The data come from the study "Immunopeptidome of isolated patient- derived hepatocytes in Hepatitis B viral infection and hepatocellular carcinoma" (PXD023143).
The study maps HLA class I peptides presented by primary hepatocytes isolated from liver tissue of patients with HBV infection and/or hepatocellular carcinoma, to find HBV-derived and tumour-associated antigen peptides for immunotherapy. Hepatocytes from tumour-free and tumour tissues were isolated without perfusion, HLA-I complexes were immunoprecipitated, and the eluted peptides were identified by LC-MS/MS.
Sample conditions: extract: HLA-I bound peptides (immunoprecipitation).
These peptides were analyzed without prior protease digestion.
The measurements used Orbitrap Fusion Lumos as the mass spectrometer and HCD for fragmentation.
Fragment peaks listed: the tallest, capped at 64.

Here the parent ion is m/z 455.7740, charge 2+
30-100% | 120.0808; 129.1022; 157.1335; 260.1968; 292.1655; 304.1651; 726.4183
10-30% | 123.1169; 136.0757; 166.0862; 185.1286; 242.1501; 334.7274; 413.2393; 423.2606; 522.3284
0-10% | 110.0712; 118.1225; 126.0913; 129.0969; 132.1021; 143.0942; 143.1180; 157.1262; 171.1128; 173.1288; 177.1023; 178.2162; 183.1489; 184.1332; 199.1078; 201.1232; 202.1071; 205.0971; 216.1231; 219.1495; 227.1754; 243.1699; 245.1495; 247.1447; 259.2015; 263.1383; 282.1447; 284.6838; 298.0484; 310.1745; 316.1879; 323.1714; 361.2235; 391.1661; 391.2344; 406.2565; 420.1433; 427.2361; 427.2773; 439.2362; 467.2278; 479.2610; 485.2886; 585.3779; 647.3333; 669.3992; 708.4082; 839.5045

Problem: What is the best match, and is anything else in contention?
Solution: ALGFVYKL - probable

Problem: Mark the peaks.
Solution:
* 120.0808 = Imm-F
* 132.1021 = y1
* 136.0757 = Imm-Y
* 143.1180 = int LG-CO
* 157.1335 = a2
* 171.1128 = int LG
* 177.1023 = int GF-CO
* 185.1286 = b2
* 205.0971 = int GF
* 219.1495 = int FV-CO
* 242.1501 = b3
* 243.1699 = y2-NH3
* 247.1447 = int FV
* 260.1968 = y2
* 263.1383 = int VY
* 292.1655 = int YK
* 304.1651 = int GFV
* 391.2344 = int VYK
* 423.2606 = y3
* 467.2278 = int GFVY
* 522.3284 = y4
* 669.3992 = y5
* 726.4183 = y6
* 839.5045 = y7

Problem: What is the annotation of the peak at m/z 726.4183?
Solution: The peak at m/z 726.4183 is assigned to y6, which represents the last 6 residues (GFVYKL), charge 1+.